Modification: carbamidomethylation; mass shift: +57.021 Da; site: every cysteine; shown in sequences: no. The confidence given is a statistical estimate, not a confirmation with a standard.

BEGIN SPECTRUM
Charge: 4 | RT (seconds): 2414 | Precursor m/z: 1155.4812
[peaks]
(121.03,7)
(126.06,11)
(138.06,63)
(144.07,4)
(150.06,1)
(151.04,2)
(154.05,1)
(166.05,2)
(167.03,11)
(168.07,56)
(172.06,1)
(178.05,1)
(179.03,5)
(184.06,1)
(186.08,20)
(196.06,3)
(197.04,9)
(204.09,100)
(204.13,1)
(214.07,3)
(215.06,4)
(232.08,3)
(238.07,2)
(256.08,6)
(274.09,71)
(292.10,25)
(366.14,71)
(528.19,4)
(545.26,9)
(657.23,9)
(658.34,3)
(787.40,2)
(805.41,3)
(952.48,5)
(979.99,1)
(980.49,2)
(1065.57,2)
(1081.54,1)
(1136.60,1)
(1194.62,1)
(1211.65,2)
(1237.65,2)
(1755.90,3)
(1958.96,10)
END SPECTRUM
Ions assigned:
204.13 y2
545.26 y5
658.34 y6
805.41 y7
952.48 y8
1065.57 y9
1136.60 y10
1237.65 y11
1211.65 b11
787.40 b8-NH3
1081.54 b10-NH3
1194.62 b11-NH3
138.06 oxonium HexNAc fragment
144.07 oxonium HexNAc fragment
168.07 oxonium HexNAc-2H2O
186.08 oxonium HexNAc-H2O
204.09 oxonium HexNAc
274.09 oxonium NeuAc-H2O
292.10 oxonium NeuAc
366.14 oxonium HexHexNAc
528.19 oxonium Hex2HexNAc
657.23 oxonium HexHexNAcNeuAc
979.99 Y1++
1755.90 Y0
980.49 Y1++ 13C
Putative IDs:
1. YLGN[Glycan:HexNAc5Hex6NeuAc3]ATAIFFLPDEGK as its M+2 isotope (prob. 90%)
Chemical formula: C192H298N26O103
Theoretical neutral mass: 4615.8880 Da
From protein: Alpha-1-antitrypsin (SERPINA1, P01009)
Species: Homo sapiens
Observed mass: 4617.896 Da (M+2 peak)
Stretches of unproven order: Y1-A5, P12-E14, G15-K16

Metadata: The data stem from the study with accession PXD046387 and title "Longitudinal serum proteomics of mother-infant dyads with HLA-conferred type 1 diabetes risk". Organism: Homo sapiens. Recorded for this sample: material: serum; clinical group: HLA-conferred type 1 diabetes risk; time: time of delivery. Protein cleavage by trypsin. The mass spectrometer used was Q Exactive HF, with HCD as the fragmentation method.